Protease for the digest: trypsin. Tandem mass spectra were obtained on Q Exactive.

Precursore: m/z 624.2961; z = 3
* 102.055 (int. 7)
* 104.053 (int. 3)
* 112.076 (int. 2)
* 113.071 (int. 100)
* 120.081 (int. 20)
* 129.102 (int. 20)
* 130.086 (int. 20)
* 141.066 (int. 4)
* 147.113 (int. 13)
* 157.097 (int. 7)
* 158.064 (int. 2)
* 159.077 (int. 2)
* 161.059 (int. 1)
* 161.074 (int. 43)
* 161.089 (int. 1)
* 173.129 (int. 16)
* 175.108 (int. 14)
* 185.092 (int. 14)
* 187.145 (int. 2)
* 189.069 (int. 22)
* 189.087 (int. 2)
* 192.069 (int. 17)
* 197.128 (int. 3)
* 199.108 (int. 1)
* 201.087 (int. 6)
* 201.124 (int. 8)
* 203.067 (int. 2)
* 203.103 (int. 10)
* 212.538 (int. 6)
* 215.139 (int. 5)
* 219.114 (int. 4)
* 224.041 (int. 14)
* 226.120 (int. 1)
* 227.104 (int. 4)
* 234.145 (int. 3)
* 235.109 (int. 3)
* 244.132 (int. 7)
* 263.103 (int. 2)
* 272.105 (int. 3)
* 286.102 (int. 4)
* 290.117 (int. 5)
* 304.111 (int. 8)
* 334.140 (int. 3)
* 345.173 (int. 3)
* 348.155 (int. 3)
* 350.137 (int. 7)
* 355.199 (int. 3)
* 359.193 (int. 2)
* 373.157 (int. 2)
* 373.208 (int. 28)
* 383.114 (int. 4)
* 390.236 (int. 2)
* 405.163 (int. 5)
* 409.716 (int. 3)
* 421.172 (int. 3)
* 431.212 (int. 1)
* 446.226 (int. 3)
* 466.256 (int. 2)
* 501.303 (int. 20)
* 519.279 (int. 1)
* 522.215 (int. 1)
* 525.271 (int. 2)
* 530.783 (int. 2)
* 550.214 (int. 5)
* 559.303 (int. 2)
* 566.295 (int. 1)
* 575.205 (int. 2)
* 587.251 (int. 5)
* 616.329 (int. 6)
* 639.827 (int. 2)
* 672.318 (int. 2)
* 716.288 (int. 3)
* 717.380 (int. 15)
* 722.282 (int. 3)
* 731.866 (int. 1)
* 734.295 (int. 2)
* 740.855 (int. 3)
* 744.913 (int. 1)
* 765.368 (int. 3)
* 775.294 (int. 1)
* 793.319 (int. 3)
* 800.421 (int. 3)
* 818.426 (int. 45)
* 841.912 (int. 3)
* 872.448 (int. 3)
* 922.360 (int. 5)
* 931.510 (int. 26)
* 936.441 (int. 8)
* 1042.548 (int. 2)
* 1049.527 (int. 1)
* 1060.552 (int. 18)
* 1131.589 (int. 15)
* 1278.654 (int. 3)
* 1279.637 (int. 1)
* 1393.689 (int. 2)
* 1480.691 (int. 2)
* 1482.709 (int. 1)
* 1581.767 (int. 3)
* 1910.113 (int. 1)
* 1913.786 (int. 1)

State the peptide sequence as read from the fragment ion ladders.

The precursor at m/z 624.2961, charge 3+, has a neutral mass of 1869.866 Da.

y ladder as read from the C-terminus, with water plus a proton (19.018) as the base:
y1 147.113: +128.095 = K
y3 373.208: +226.095 = a gap that could be E + P
y4 501.303: +128.095 = K
y5 616.329: +115.026 = D
y6 717.380: +101.051 = T
y7 818.426: +101.046 = T
y8 931.510: +113.084 = L/I
y9 1060.552: +129.042 = E
y10 1131.589: +71.037 = A
y11 1278.654: +147.065 = F
y12 1393.689: +115.035 = D
y14 1581.767: +188.078 = a gap that could be G + M, or S + T
Intact peptide (MH+) less the final y ion: 289.11 = a gap that could be C + W

b ions: N-terminus first, starting mass one proton (1.007):
b2 189.069: +188.062 = a gap that could be G + M, or S + T
b3 290.117: +101.048 = T

Partial sequence: (188.062 Da)T(188.078 Da)DFAELTTDK(226.095 Da)K. Leu and Ile weigh the same, so both are written L.

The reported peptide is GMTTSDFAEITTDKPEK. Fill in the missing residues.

The gap of 188.062 is GM, calculated 188.062.
The gap of 188.078 is TS, calculated 188.080.
The gap of 226.095 is PE, calculated 226.095.
Total: 1869.867 Da calculated, 1869.866 Da from the precursor.

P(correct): 0.99
Annotated peaks:
* 102.055 = immonium E
* 104.053 = immonium M
* 120.081 = immonium F
* 129.102 = y_1-H2O
* 130.086 = y_1-NH3
* 147.113 = y_1
* 161.074 = a_2
* 175.108 = TT-CO internal
* 185.092 = TT-H2O internal
* 187.145 = IT-CO internal
* 189.069 = b_2
* 189.087 = TS internal
* 197.128 = IT-H2O internal
* 199.108 = PE-CO internal
* 201.087 = AE internal
* 203.067 = SD internal
* 203.103 = TT internal
* 215.139 = IT internal
* 219.114 = FA internal
* 227.104 = PE internal
* 235.109 = DF-CO internal
* 244.132 = DK internal
* 263.103 = DF internal
* 272.105 = b_3-H2O
* 286.102 = TSD-H2O internal
* 290.117 = b_3
* 304.111 = TSD internal
* 334.140 = MTT internal
* 348.155 = FAE internal
* 350.137 = SDF internal
* 355.199 = y_3-H2O
* 359.193 = y_6 2+
* 373.157 = b_4-H2O
* 373.208 = y_3
* 405.163 = TTSD internal
* 409.716 = y_7 2+
* 421.172 = MTTS internal
* 431.212 = ITTD internal
* 446.226 = TTDK internal
* 466.256 = y_8 2+
* 501.303 = y_4
* 530.783 = y_9 2+
* 566.295 = y_10 2+
* 575.205 = b_6-H2O
* 616.329 = y_5
* 639.827 = y_11 2+
* 717.380 = y_6
* 722.282 = b_7-H2O
* 731.866 = y_13-H2O 2+
* 740.855 = y_13 2+
* 793.319 = b_8-H2O
* 800.421 = y_7-H2O
* 818.426 = y_7
* 841.912 = y_15 2+
* 922.360 = b_9-H2O
* 931.510 = y_8
* 1042.548 = y_9-H2O
* 1060.552 = y_9
* 1131.589 = y_10
* 1278.654 = y_11
* 1393.689 = y_12
* 1581.767 = y_14